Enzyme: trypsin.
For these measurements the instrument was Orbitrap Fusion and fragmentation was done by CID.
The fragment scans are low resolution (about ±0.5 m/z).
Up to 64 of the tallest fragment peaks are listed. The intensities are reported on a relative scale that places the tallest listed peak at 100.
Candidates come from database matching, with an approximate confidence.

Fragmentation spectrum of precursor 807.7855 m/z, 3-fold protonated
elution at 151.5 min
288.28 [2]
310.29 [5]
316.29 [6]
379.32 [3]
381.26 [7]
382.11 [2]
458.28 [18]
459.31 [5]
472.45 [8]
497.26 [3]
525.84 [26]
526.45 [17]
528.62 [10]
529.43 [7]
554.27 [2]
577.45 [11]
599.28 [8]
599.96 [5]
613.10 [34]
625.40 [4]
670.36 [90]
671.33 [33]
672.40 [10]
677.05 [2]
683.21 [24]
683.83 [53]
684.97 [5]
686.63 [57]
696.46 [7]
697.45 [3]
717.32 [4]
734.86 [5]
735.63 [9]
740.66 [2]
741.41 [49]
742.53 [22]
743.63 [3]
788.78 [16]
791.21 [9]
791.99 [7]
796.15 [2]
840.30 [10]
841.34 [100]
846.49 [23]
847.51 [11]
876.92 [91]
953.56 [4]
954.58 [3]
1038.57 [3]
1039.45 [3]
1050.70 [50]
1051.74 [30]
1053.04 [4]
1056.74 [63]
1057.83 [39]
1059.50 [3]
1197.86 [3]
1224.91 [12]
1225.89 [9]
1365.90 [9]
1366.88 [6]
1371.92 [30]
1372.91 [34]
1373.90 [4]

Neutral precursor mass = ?
2420.335 Da [(m/z − 1.00728) × 3].

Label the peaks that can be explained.
458.28 y(4)+; 670.36 y(6)+; 741.41 y(7)+; 840.30 y(8)+; 953.56 y(9)+; 1050.70 y(10)+; 525.84 y(10)++; 1197.86 y(11)+; 599.28 y(11)++; 1365.90 y(13)+; 683.83 y(13)++; 788.78 y(15)++; 497.26 b(3)+; 554.27 b(4)+; 717.32 b(5)+; 846.49 b(6)+; 472.45 b(7)++; 1056.74 b(8)+; 577.45 b(9)++; 1224.91 b(10)+; 613.10 b(10)++; 1371.92 b(11)+; 686.63 b(11)++; 734.86 b(12)++; 841.34 b(14)++; 876.92 b(15)++; 1038.57 b(8)-H2O+; 459.31 y(4)+ iso1; 671.33 y(6)+ iso1; 742.53 y(7)+ iso1; 847.51 b(6)+ iso1; 954.58 y(9)+ iso1; 1039.45 b(8)-H2O+ iso1; 1051.74 y(10)+ iso1; 1057.83 b(8)+ iso1; 1225.89 b(10)+ iso1; 1366.88 y(13)+ iso1

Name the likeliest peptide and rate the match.
(tmt)-PVAGYEPLPAFPLVAPDPSVR - 99%

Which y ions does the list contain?
y4, y6, y7, y8, y9, y10, y11, y13 and y15.